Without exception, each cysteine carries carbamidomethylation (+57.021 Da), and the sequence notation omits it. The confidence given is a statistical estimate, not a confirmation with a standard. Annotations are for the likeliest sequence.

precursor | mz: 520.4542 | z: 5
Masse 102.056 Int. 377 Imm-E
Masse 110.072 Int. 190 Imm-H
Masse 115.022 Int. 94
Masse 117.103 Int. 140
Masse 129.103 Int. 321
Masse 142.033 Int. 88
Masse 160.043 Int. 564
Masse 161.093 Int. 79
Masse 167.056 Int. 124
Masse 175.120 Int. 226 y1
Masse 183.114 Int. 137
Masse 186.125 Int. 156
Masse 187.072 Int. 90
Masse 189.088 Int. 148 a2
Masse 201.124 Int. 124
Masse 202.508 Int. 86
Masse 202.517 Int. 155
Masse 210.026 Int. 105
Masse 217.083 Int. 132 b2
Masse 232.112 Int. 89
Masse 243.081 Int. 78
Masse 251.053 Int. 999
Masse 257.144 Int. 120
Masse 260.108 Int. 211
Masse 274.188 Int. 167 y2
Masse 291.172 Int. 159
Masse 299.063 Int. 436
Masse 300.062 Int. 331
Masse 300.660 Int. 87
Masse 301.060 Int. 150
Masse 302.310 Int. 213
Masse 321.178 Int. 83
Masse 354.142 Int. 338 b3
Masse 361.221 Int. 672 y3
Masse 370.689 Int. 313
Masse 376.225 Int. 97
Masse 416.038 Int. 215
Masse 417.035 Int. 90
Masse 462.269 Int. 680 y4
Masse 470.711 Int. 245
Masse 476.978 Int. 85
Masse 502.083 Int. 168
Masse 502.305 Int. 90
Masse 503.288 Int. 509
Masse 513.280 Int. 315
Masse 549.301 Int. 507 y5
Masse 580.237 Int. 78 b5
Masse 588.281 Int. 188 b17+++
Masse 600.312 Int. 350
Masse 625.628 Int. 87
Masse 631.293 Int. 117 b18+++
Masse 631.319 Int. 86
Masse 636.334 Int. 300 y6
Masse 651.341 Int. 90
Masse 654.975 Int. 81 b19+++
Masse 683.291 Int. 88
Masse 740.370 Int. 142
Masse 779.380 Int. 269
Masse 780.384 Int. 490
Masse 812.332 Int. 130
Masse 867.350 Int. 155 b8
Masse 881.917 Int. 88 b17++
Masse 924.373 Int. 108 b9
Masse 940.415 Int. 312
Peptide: TDHPETGEGKPKPATSEEASSTSVR
Probability correct: 0.99
PTMs: none
Mass error: +5.4 ppm
Intensity explained: 33%
Protein: MICOS complex subunit MIC60 (IMMT, F1MXX0)
Location: 160-184
Measured neutral mass: 2597.235 Da
Residues the ladder does not order: T1-D2, P4-E5, T6-E8, K10-E17

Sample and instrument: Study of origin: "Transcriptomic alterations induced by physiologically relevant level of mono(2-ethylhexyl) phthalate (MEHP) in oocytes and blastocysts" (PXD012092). The sample comes from Bos taurus. Conditions of this sample: material: in vitro matured oocytes (pool of 200). Proteolysis was carried out with trypsin. Instrument for these spectra: Q Exactive.